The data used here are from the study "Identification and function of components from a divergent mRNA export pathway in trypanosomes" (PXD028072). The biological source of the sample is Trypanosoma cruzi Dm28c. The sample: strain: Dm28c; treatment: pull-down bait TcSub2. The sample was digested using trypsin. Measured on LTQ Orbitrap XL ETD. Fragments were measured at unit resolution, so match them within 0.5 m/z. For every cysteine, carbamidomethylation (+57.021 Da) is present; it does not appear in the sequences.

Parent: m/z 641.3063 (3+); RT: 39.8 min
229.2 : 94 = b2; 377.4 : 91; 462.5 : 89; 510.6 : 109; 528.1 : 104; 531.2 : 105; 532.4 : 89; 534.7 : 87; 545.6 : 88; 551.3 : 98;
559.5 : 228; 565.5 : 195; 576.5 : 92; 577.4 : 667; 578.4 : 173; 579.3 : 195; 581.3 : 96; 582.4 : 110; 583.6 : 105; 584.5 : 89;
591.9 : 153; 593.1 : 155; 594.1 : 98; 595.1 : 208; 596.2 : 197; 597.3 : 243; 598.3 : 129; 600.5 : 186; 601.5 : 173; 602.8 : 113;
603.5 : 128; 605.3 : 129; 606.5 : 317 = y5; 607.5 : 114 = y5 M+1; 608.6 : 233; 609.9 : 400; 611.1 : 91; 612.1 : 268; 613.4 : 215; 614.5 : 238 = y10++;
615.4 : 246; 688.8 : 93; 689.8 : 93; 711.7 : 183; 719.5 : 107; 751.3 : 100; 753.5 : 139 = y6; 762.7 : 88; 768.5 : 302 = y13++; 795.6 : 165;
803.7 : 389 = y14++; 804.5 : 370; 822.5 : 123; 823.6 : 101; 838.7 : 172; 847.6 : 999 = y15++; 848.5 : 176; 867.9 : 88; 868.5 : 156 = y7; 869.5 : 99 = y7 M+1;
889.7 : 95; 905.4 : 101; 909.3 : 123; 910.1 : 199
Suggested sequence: NNSANGHVFLDFSDKEK
Assignment confidence: near certain, 99%
Mods: none | Precursor error: +0.2 ppm | Intensity explained: 25% | Bonds covered: 7 of 16 | Source protein: RNA-binding protein (TCDM_02118, V5BX42) | Precursor neutral mass: 1920.897 Da | Residues the ladder does not order: N5-H7, V8-L10, S13-K17